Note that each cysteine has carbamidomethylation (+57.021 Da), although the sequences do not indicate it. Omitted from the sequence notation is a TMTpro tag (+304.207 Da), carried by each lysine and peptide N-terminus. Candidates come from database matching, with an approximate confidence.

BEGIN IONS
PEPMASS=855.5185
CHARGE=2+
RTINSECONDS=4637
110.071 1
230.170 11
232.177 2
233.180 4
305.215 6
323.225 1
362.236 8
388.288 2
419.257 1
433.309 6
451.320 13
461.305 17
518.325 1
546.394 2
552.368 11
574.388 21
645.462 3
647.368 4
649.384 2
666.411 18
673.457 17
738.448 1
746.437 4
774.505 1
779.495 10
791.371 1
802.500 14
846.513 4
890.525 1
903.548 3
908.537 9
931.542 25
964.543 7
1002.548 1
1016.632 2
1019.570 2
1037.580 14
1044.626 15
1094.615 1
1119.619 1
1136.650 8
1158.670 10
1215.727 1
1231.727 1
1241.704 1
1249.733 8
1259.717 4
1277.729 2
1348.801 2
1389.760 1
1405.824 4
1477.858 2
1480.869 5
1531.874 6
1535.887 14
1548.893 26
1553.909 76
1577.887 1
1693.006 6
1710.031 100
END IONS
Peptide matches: {"GVLVEEINTK": "very high"}
Modified residues: only the fixed ones | Monoisotopic mass: 1709.0220 Da | Intensity explained: 66% | Backbone bonds with an ion: 9 of 9 | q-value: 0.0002 | Observed mass: 1709.022 Da | Order not shown by the fragments: none
Explained peaks: 1710.031 parent | 931.542 b6 | 574.388 b3 | 666.411 y3 | 673.457 b4 | 461.305 b2 | 1044.626 b7 | 1037.580 y6 | 802.500 b5 | 451.320 y1 | 552.368 y2 | 1158.670 b8 | 779.495 y4 | 908.537 y5 | 362.236 b1 | 1249.733 y8 | 1136.650 y7 | 305.215 whole tag | 433.309 a2 | 846.513 parent-H2O++ | 1259.717 b9 | 645.462 a4 | 903.548 a6 | 546.394 a3 | 1016.632 a7 | 1019.570 y6-H2O | 1348.801 y9 | 649.384 y3-NH3 | 890.525 y5-H2O | 1231.727 y8-H2O | 774.505 a5 | 1241.704 b9-H2O | 1119.619 y7-NH3
Apparently also in the isolation window: NVEVPEWTK/2 at m/z 855.49, with 518.325 b2 | 647.368 b3 | 738.448 y3 | 746.437 b4 | 964.543 y5

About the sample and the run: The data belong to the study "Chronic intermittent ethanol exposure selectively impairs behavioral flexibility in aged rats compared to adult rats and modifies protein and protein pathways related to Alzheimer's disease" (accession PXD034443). Biological source: Rattus norvegicus. The sample was digested using trypsin. Note that the instrument was Q Exactive HF.